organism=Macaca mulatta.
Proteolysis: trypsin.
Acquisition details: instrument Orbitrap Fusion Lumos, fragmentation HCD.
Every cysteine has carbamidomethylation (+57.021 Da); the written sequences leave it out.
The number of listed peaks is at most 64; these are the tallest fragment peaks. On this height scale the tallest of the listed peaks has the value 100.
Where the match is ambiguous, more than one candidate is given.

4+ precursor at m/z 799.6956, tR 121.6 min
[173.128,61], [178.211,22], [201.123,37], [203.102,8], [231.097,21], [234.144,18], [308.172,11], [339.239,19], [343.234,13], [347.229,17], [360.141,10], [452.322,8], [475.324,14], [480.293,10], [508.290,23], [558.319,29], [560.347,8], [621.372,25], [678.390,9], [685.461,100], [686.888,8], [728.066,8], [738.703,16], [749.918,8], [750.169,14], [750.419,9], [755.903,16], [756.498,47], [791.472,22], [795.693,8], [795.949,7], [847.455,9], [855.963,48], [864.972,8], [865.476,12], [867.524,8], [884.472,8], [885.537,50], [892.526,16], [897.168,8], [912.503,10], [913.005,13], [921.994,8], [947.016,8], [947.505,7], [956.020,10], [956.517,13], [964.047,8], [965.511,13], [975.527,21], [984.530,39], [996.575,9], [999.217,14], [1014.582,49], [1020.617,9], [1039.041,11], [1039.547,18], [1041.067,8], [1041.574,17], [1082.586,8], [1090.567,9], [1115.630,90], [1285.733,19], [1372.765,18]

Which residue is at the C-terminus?
K = lysine.

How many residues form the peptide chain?
A total of 31 residues.

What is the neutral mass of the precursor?
It comes to 3194.753 Da, via (m/z − 1.00728) × 4.

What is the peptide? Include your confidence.
TVLGHLGITKVFSNGADLSGITEEAPLKLSK
ID confidence: 99%

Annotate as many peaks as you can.
y(2) at 234.144, y(3) at 347.229, y(4) at 475.324, y(6) at 685.461, y(6)^2 at 343.234, y(7) at 756.498, y(8) at 885.537, y(9) at 1014.582, y(10) at 1115.630, y(10)^2 at 558.319, y(12) at 1285.733, y(13) at 1372.765, y(13)^2 at 686.888, y(17)^2 at 864.972, y(18)^2 at 921.994, y(19)^2 at 965.511, y(20)^2 at 1039.041, y(29)^3 at 999.217, b(2) at 201.123, b(5) at 508.290, b(6) at 621.372, b(7) at 678.390, b(8) at 791.472, b(9) at 892.526, b(10) at 1020.617, b(11)^2 at 560.347, b(17)^2 at 855.963, b(18)^2 at 912.503, b(19)^2 at 956.020, b(20)^2 at 984.530, b(21)^2 at 1041.067, b(22)^3 at 728.066, y(8)-H2O at 867.524, y(9)-H2O at 996.575, b(17)-NH3^2 at 847.455, b(19)-H2O^2 at 947.016, b(19)-NH3^2 at 947.505, b(20)-H2O^2 at 975.527, b(22)-H2O^2 at 1082.586, a(2) at 173.128, a(5) at 480.293, internal TE-CO at 203.102, internal TE at 231.097, internal LGH at 308.172, internal PLK at 339.239, internal TEE at 360.141, internal PLKL at 452.322, y(17)^2 M+1 at 865.476, b(18)^2 M+1 at 913.005, b(19)^2 M+1 at 956.517, y(20)^2 M+1 at 1039.547, b(21)^2 M+1 at 1041.574